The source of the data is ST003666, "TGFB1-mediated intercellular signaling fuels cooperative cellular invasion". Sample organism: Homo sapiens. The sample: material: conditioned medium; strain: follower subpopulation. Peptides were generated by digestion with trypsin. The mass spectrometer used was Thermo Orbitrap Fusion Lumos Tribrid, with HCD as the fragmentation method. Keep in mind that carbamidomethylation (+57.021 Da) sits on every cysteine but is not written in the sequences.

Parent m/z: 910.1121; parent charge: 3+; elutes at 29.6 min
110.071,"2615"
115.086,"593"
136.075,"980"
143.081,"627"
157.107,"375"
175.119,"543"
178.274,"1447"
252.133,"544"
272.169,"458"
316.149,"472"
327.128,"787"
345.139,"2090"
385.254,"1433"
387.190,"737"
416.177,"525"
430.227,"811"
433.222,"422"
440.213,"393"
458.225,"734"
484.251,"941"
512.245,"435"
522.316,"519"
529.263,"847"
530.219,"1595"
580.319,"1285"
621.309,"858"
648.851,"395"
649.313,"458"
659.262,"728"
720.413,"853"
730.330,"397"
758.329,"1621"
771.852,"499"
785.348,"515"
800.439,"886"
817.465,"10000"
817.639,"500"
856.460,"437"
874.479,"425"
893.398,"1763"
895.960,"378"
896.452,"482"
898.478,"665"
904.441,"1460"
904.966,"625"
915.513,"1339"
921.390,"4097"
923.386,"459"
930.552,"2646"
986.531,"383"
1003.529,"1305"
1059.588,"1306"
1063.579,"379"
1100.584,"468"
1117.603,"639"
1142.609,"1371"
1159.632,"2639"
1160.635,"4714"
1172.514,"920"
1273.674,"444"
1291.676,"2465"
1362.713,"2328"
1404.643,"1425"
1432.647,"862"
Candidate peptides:
#1 REEDEVYPPGPYHPFPNYIRPR, probability 90%
PTMs: none; Molecular formula: C126H178N34O35; Precursor mass error: -1.8 ppm; Matched intensity: 39%; Bond coverage: 10 of 21; Protein's organism: Homo sapiens; Cleavage: one end was not made by the enzyme; Residues whose order the peaks leave open: R1-D4, P8-G10, P11-Y12, P14-F15, P16-R20
Fragment annotation:
imm(H): 110.071
imm(Y): 136.075
y1-H2O: 157.107
y1: 175.119
int PPG: 252.133
y2: 272.169
int PPGPY: 512.245
b4: 530.219
y9(2+): 580.319
y10(2+): 648.851
b5: 659.262
a6: 730.330
b6: 758.329
b13(2+): 785.348
a7: 893.398
y15-NH3(2+): 895.960
y7-NH3: 898.478
prec-NH3(3+): 904.441
y7: 915.513
b7: 921.390
y9-NH3: 1142.609
y9: 1159.632
b10: 1172.514
a12: 1404.643
b12: 1432.647